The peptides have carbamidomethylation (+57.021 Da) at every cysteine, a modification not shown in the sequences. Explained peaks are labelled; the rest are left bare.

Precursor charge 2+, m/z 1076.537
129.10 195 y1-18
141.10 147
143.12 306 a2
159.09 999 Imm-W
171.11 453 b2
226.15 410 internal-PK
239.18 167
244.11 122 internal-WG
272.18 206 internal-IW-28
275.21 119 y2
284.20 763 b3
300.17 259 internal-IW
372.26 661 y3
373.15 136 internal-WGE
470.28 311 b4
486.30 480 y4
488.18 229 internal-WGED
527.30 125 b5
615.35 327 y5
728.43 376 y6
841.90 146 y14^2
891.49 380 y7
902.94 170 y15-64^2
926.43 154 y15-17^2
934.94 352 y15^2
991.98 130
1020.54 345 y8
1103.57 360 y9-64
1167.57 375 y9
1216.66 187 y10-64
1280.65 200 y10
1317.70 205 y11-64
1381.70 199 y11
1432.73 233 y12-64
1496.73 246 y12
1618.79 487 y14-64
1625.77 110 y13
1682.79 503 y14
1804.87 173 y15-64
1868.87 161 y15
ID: GIIWGEDTLM(+15.99)EYLENPKK
Confidence in the match: 99%
Explained intensity: 96%
Taxon: Homo sapiens
Order not shown by the fragments: G1-I2

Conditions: Sample species: Homo sapiens. Experimental condition: material: right atrium biopsy; clinical group: mitral valve regurgitation; fraction: 11. Cleavage enzyme: trypsin. The mass spectrometer used was Q Exactive, with HCD as the fragmentation method.